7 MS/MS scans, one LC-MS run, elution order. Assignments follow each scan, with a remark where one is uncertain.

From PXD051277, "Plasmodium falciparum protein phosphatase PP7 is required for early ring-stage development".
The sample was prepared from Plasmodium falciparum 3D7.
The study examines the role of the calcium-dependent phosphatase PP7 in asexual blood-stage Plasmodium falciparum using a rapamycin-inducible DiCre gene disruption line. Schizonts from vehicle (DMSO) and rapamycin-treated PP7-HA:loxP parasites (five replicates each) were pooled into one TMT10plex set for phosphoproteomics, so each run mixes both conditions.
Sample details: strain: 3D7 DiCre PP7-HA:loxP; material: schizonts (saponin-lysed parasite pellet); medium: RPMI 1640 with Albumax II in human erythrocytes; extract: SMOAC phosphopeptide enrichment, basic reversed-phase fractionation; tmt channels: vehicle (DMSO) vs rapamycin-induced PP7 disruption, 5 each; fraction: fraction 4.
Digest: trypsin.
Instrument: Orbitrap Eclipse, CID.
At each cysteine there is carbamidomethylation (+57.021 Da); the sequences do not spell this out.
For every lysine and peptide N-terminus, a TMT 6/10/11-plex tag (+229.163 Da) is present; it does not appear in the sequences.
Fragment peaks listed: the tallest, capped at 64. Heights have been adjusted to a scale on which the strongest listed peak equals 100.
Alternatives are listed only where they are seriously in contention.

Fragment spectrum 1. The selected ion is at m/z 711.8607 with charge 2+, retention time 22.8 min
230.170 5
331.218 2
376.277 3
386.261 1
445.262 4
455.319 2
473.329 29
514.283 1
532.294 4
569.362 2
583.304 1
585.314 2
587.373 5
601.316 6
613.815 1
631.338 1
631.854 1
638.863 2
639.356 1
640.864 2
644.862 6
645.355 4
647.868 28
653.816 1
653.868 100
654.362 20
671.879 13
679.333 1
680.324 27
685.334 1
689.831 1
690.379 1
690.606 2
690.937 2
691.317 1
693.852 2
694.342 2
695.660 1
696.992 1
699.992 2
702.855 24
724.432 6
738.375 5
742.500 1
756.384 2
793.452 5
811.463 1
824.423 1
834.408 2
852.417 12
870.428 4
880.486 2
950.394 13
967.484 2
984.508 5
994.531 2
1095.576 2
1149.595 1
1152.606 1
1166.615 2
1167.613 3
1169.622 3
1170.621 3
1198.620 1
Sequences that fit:
  TNSS[+79.9663]HNPK, probability 0.90
  TNS[+79.9663]SHNPK, probability 0.10
The fragments leave the site open.
Mods: phosphorylation on S4
Elemental formula: C51[13C]8H98N15[15N]2O21P
Error: -0.1 ppm
Peak identities, assuming the first: 230.17 -> tag ion | 331.22 -> b_1 | 376.28 -> y_1 | 445.26 -> b_2 | 455.32 -> y_2-H2O | 473.33 -> y_2 | 514.28 -> b_3-H2O | 532.29 -> b_3 | 569.36 -> y_3-H2O | 587.37 -> y_3 | 601.32 -> b_4-H3PO4 | 702.86 -> p-H2O²⁺ | 724.43 -> y_4 | 738.38 -> b_5-H3PO4 | 793.45 -> y_5-H3PO4 | 852.42 -> b_6-H3PO4 | 880.49 -> y_6-H3PO4 | 950.39 -> b_6 | 994.53 -> y_7-H3PO4

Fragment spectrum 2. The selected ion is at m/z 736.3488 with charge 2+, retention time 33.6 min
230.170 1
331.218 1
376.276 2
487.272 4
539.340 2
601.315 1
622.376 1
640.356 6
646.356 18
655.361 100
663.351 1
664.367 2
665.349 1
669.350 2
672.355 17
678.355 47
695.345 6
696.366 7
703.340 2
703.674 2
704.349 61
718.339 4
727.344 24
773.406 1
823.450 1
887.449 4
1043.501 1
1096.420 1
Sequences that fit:
  TSS[+79.9663]NSM[+15.9949]YK, probability 0.45
  TS[+79.9663]SNSM[+15.9949]YK, probability 0.45
The fragments leave the site open.
Peak identities, assuming the first: 230.17 -> tag ion | 331.22 -> b_1 | 376.28 -> y_1 | 487.27 -> b_3-H3PO4 | 539.34 -> y_2 | 601.32 -> b_4-H3PO4 | 622.38 -> y_3-CH4SO | 669.35 -> y_3-NH3 | 704.35 -> p-CH4SO²⁺ | 727.34 -> p-H2O²⁺ | 773.41 -> y_4 | 823.45 -> y_5-CH4SO | 887.45 -> y_5 | 1043.50 -> y_7-H3PO4 | 1096.42 -> b_7

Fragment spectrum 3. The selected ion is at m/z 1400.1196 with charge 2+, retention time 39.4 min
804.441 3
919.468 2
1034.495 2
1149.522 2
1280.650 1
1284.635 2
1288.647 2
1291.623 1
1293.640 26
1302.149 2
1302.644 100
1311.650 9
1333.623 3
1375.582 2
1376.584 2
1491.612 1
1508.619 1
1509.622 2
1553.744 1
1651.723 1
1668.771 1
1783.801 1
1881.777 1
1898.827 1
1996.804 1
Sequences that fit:
  KRVS[+79.9663]S[+79.9663]DDEDDDDNEQGK, probability 0.90
Mods: phosphorylation on S4 and phosphorylation on S5
Elemental formula: C98[13C]12H180N27[15N]3O50P2
Error: -0.2 ppm
Peak identities: 804.44 -> y_5 | 919.47 -> y_6 | 1034.50 -> y_7 | 1149.52 -> y_8 | 1291.62 -> b_6 | 1375.58 -> y_10-H2O | 1376.58 -> y_10-H2O+i | 1508.62 -> y_11 | 1509.62 -> y_11+i

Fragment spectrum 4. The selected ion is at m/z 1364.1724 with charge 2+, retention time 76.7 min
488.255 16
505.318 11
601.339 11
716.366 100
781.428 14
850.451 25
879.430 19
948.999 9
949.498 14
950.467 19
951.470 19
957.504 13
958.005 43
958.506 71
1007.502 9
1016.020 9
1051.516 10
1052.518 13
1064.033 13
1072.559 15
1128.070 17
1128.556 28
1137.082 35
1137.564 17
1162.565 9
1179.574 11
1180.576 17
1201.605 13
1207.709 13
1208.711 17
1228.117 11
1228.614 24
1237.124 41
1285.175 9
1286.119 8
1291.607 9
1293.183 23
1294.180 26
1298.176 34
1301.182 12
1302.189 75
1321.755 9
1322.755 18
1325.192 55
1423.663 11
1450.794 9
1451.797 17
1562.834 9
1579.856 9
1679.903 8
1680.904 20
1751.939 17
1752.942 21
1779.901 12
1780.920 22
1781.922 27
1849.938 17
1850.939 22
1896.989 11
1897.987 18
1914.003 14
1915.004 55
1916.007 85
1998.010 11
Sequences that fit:
  EEIDYATQENKS[+79.9663]FEEK, probability 0.99
Mods: phosphorylation on S12
Elemental formula: C108[13C]12H187N23[15N]3O43P
Error: +0.2 ppm
Peak identities: 488.26 -> b_2 | 505.32 -> y_2 | 601.34 -> b_3 | 716.37 -> b_4 | 781.43 -> y_4 | 850.45 -> y_5-H3PO4 | 879.43 -> b_5 | 950.47 -> b_6 | 951.47 -> b_6+i | 957.50 -> y_12-H3PO4²⁺ | 1051.52 -> b_7 | 1052.52 -> b_7+i | 1179.57 -> b_8 | 1207.71 -> y_6-H3PO4 | 1208.71 -> y_6-H3PO4+i | 1321.76 -> y_7-H3PO4 | 1450.79 -> y_8-H3PO4 | 1679.90 -> y_10-H3PO4 | 1779.90 -> b_11 | 1914.00 -> y_12-H3PO4

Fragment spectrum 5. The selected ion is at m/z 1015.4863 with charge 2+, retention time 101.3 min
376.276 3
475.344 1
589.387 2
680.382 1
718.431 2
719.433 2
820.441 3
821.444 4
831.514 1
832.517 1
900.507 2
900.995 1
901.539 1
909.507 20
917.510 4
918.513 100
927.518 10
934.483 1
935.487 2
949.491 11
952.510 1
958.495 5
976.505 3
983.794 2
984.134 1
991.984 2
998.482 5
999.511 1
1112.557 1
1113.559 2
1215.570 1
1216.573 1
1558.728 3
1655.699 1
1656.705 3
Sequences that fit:
  LSSYGT[+79.9663]NS[+79.9663]IENVK, probability 0.80
  LS[+79.9663]SYGTNS[+79.9663]IENVK, probability 0.05
  LSS[+79.9663]YGTNS[+79.9663]IENVK, probability 0.05
The fragments leave the site open.
Peak identities, assuming the first: 376.28 -> y_1 | 475.34 -> y_2 | 589.39 -> y_3 | 680.38 -> b_4 | 718.43 -> y_4 | 820.44 -> b_6-H3PO4 | 831.51 -> y_5 | 934.48 -> b_7-H3PO4 | 1112.56 -> y_7

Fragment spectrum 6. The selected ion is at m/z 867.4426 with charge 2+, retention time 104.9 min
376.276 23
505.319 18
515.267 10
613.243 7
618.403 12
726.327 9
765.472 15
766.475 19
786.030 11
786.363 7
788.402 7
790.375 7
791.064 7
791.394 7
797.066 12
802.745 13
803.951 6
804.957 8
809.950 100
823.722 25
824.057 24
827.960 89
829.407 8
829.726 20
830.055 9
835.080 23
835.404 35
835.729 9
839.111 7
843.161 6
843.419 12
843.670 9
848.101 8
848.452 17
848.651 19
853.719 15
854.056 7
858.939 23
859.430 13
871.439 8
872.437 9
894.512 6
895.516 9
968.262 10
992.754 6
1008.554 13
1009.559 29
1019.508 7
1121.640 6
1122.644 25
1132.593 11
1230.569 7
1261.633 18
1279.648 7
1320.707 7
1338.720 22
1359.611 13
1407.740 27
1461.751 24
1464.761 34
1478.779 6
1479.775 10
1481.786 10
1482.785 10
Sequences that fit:
  S[+79.9663]SEINEFIEK, probability 0.55
  SS[+79.9663]EINEFIEK, probability 0.45
The fragments leave the site open.
Peak identities, assuming the first: 376.28 -> y_1 | 505.32 -> y_2 | 515.27 -> b_3-H3PO4 | 613.24 -> b_3 | 618.40 -> y_3 | 726.33 -> b_4 | 765.47 -> y_4 | 871.44 -> b_6-H3PO4 | 894.51 -> y_5 | 1008.55 -> y_6 | 1121.64 -> y_7

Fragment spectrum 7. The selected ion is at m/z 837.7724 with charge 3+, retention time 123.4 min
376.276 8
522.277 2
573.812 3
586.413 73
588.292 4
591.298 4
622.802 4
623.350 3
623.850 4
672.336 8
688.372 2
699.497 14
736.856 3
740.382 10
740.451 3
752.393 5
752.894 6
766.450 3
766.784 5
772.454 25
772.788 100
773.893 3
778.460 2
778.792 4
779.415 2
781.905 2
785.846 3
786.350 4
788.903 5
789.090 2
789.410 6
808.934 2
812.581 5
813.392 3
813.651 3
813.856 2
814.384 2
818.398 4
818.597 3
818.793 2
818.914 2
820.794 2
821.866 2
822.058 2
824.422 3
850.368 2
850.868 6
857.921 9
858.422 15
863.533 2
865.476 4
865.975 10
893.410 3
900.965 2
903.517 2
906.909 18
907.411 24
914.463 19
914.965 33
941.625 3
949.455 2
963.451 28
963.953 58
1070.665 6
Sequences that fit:
  EYS[+79.9663]EKS[+79.9663]VEEIIPIK, probability 0.99
Mods: phosphorylation on S3 and phosphorylation on S6
Elemental formula: C99[13C]12H184N19[15N]3O38P2
Error: +0.9 ppm
Peak identities: 376.28 -> y_1 | 522.28 -> b_2 | 586.41 -> y_3 | 588.29 -> b_5²⁺ | 591.30 -> b_3-H3PO4 | 622.80 -> b_6-H3PO4²⁺ | 672.34 -> b_7-H3PO4²⁺ | 699.50 -> y_4 | 736.86 -> b_8-H3PO4²⁺ | 785.85 -> b_8²⁺ | 786.35 -> b_8²⁺+i | 812.58 -> y_5 | 850.37 -> b_9²⁺ | 857.92 -> b_10-H3PO4²⁺ | 858.42 -> b_10-H3PO4²⁺+i | 906.91 -> b_10²⁺ | 907.41 -> b_10²⁺+i | 914.46 -> b_11-H3PO4²⁺ | 914.97 -> b_11-H3PO4²⁺+i | 941.63 -> y_6 | 963.45 -> b_11²⁺ | 963.95 -> b_11²⁺+i | 1070.67 -> y_7